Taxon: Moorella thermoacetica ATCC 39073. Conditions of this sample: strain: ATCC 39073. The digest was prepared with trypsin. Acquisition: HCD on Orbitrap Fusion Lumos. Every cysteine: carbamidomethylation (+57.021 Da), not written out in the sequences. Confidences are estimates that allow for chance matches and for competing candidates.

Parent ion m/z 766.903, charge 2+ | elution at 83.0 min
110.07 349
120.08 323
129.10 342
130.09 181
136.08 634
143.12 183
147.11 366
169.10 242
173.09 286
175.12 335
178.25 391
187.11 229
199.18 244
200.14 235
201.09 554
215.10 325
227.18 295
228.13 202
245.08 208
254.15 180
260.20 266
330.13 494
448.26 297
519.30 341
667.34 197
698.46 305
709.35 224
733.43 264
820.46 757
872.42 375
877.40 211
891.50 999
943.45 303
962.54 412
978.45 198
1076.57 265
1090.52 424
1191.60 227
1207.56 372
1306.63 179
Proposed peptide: ILVTQTAEEIMER - probable, 90%
Calculated monoisotopic mass: 1531.7916 Da
Explained intensity: 12%
Backbone bonds with an ion: 4 of 12
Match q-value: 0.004
Ion assignments:
- y1, 175.12
- a2, 199.18
- b2, 227.18
- y8, 978.45
- y10, 1207.56
- y11, 1306.63
Probably co-isolated: VDEDNAASTLAGMIK/2 at m/z 767.88, with y1 147.11, b2 215.10, y2 260.20, y4 448.26, y5 519.30, y7 733.43, y8 820.46, y9 891.50, y12 1191.60